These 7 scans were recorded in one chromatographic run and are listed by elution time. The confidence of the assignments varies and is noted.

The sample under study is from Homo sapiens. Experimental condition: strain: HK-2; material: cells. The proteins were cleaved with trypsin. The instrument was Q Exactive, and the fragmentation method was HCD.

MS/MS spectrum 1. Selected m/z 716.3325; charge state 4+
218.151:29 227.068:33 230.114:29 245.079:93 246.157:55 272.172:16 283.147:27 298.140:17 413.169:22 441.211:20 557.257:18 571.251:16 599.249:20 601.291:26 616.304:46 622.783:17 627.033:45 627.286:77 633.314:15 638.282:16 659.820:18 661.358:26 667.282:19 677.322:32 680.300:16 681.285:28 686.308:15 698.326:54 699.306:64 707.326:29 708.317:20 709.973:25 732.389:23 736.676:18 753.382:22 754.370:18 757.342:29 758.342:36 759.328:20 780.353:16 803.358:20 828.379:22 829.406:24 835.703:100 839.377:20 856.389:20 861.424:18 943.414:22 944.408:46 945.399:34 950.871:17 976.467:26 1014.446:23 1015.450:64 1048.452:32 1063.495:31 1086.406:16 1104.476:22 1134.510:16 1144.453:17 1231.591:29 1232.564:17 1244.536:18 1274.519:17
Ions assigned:
218.15	y2 +AK
661.36	y6
732.39	y7 +A
861.42	y8 +E
976.47	y9 +D
1063.50	y10 +S
1134.51	y11 +A
1231.59	y12 +P
616.30	y12^2
659.82	y13^2 +S
839.38	y16^2 +TEE
698.33	y20^3
1104.48	y21^2 +N[+0.9840]
736.68	y21^3
803.36	y23^3 +AE
835.70	y24^3 +P
627.03	y24^4
245.08	b2 +ED
708.32	b13^2
780.35	y15-17^2
1244.54	y24-17^2
227.07	b2-18
699.31	b13-18^2
298.14	PAE internal
413.17	PAEN[+0.9840] internal
627.29	y24^4 M+1
Top candidate: EDLPAEN[+0.9840]GETKTEESPASDEAGEKEAK (0.85)

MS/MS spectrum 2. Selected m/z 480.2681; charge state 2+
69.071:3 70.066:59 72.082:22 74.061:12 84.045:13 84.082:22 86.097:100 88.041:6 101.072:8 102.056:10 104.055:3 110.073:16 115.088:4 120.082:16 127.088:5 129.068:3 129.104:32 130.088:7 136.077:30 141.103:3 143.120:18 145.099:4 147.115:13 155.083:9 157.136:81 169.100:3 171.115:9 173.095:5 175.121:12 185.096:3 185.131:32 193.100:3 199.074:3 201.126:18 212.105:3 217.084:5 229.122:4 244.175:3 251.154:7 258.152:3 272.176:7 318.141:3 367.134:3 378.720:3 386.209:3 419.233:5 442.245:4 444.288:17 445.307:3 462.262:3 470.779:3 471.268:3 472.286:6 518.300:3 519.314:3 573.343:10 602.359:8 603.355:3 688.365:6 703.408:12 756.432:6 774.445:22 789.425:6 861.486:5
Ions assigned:
175.12	y1 +R
272.18	y2 +P
472.29	y4 +TV
573.34	y5 +T
688.37	y6 +D
789.43	y7 +T
171.12	b2 +GL
386.21	y7-18^2
143.12	a2
471.27	precursor-18^2
70.07	imm(P)
72.08	imm(V)
74.06	imm(T)
86.10	imm(L/I)
88.04	imm(D)
Top candidate: GLTDTTVPR (0.80)

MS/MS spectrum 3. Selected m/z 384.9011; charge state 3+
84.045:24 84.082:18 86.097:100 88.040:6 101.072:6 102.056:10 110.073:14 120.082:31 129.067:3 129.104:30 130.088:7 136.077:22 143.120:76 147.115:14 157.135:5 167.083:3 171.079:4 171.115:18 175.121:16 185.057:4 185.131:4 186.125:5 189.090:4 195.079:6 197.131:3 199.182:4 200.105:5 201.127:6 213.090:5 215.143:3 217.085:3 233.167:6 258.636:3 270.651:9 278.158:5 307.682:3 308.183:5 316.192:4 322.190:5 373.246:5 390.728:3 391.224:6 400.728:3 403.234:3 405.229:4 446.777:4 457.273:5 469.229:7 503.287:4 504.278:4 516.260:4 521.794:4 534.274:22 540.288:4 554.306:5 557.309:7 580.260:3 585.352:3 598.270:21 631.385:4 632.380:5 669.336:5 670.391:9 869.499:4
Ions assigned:
147.12	y1 +K
557.31	y5
670.39	y6 +I
869.50	y8 +AQ
171.12	b2 +AV
129.10	y1-18
130.09	y1-17
540.29	y5-17
390.73	y7-18^2
391.22	y7-17^2
143.12	a2
84.05	imm(Q-17)
84.08	imm(K-17)
86.10	imm(L/I)
101.07	imm(Q)
110.07	imm(H)
Top candidate: AVIAQISSHVK (0.70)

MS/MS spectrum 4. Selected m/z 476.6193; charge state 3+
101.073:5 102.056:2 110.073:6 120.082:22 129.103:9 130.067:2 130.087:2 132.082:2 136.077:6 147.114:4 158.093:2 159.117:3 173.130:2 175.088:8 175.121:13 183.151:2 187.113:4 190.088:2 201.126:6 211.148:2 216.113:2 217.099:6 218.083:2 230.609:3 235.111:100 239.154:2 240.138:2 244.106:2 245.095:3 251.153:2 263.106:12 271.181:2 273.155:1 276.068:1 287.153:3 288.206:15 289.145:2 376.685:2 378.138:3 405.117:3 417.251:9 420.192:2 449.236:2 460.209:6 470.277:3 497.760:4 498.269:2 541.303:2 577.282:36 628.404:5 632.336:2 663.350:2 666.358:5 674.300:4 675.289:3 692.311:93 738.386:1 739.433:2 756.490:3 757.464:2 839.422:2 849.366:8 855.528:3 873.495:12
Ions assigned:
175.12	y1 +R
288.21	y2 +L
460.21	b4
230.61	b4^2
287.15	b5^2 +L
158.09	y1-17
271.18	y2-17
101.07	imm(Q)
110.07	imm(H)
Top candidate: HGQHLVQQLVLR (0.65)

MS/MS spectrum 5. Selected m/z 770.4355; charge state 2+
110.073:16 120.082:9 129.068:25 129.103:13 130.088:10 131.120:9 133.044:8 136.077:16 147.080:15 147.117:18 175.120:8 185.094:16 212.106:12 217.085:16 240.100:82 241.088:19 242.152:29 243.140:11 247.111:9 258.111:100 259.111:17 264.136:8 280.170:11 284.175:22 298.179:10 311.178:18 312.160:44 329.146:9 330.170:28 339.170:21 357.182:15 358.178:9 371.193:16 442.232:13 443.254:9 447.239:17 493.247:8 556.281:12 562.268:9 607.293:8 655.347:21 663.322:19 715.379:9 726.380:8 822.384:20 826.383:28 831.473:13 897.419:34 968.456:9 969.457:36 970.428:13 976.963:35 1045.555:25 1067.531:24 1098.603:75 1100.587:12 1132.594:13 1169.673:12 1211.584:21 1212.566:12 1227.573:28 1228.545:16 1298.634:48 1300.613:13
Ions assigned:
175.12	y1 +R
831.47	y7
1098.60	y10 +PAV
1169.67	y11 +A
242.15	b2 +IQ
371.19	b3 +E
442.23	b4 +A
Top candidate: IQEAPAVSEDLVIR (0.25)

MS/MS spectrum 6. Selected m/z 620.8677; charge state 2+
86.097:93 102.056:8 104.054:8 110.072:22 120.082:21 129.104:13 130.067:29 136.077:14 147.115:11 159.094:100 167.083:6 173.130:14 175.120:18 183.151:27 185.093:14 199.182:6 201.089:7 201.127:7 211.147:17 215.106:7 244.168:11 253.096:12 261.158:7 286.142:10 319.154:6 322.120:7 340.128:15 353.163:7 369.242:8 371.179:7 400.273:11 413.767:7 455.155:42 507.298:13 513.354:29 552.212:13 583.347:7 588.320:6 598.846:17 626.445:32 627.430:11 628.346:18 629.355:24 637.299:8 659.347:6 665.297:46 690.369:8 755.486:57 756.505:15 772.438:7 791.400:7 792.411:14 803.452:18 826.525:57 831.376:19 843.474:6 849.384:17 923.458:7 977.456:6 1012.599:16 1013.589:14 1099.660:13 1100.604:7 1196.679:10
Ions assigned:
147.12	y1 +K
261.16	y2 +N
690.37	y6
803.45	y7 +I
1013.59	y9 +PI
507.30	y9^2
129.10	y1-18
86.10	imm(L/I)
104.05	imm(M)
Top candidate: GGLPIIANMINK (0.75)

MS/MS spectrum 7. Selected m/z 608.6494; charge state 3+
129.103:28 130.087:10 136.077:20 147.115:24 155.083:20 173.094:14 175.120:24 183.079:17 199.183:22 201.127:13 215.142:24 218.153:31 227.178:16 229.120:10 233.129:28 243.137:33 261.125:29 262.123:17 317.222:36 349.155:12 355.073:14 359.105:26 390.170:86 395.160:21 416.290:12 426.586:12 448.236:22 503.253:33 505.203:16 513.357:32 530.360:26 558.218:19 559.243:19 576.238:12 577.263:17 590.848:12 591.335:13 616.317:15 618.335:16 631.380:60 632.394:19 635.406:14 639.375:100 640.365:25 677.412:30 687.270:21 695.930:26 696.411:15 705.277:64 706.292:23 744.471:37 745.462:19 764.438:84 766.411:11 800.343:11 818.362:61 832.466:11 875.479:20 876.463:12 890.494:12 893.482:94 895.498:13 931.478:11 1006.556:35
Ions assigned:
147.12	y1 +K
218.15	y2 +A
317.22	y3 +V
416.29	y4 +V
677.41	y6 +FN
764.44	y7 +S
893.48	y8 +E
1006.56	y9 +I
576.24	b5
705.28	b6 +E
818.36	b7 +I
129.10	y1-18
130.09	y1-17
201.13	y2-17
875.48	y8-18
876.46	y8-17
183.08	b2-18
395.16	b4-18
558.22	b5-18
687.27	b6-18
800.34	b7-18
173.09	a2
349.16	SFN internal
390.17	PYE internal
503.25	PYEI internal
136.08	imm(Y)
Top candidate: EADPYEIIESFNVVAK (0.99)